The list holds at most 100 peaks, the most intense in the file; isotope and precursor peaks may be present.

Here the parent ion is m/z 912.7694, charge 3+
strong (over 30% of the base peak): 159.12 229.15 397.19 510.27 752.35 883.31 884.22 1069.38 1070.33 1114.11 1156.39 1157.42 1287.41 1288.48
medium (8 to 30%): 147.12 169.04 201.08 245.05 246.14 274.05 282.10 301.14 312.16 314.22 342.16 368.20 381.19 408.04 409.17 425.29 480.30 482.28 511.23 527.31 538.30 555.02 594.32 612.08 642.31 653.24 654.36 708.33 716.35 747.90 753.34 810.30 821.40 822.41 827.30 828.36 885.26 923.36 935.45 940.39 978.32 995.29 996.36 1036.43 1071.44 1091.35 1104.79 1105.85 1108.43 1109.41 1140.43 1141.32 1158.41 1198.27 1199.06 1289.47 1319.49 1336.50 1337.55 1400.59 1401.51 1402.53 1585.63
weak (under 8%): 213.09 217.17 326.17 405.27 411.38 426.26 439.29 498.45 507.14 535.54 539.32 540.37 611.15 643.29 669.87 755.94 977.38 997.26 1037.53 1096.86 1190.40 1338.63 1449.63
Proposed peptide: IDIPAPDVNTN(+0.98)GQIMSWMVDEYVK
Conf.: 0.85
Other possibilities: IDIPAPDVN(+0.98)TNGQIMSWMVDEYVK [0.05]
Localization is not certain.
Modifications: deamidation on N11; Chemical formula: C121H186N28O40S2; Calculated mass: 2735.2823 Da; Precursor mass error: +1.5 ppm; Share of listed intensity explained: 63%; Bonds covered: 19 of 23; Protein match: Glutamate dehydrogenase (gluD, D6GU59); Species: Filifactor alocis; Measured neutral mass: 2735.286 Da; Residues the ladder does not order: I1-D2, P6-V8, G12-Q13
Marked peaks (best match):
  147.12 y1
  246.14 y2
  409.17 y3
  538.30 y4
  653.24 y5
  752.35 y6
  883.31 y7
  1069.38 y8
  1156.39 y9
  1287.41 y10
  1400.59 y11
  1585.63 y13
  1114.11 y19²⁺
  1198.27 y21²⁺
  229.15 b2
  342.16 b3
  439.29 b4
  510.27 b5
  821.40 b8
  935.45 b9
  1036.43 b10
  1336.50 b13
  1449.63 b14
  755.94 y12-H2O²⁺
  1140.43 y20-H2O²⁺
  716.35 b14-H2O²⁺
  201.08 a2
  314.22 a3
  482.28 a5
  159.12 immonium W
  511.23 b5 M+1
  539.32 y4 M+1
  654.36 y5 M+1
  753.34 y6 M+1
  822.41 b8 M+1
  884.22 y7 M+1
  1037.53 b10 M+1
  1070.33 y8 M+1
  1157.42 y9 M+1
  1288.48 y10 M+1
  1337.55 b13 M+1
  1401.51 y11 M+1

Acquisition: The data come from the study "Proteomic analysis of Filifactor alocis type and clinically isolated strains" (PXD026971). The sample material stems from Filifactor alocis. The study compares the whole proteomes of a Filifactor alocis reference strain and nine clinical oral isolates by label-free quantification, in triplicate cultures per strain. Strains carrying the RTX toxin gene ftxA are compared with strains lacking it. Sample conditions: material: cells; medium: fastidious anaerobe agar; time: 3 days; extract: tryptic digest (PreOmics iST). Protein digestion was performed with trypsin. Spectra from Orbitrap Fusion, fragmentation method HCD. Fragment tolerance: 0.5 m/z.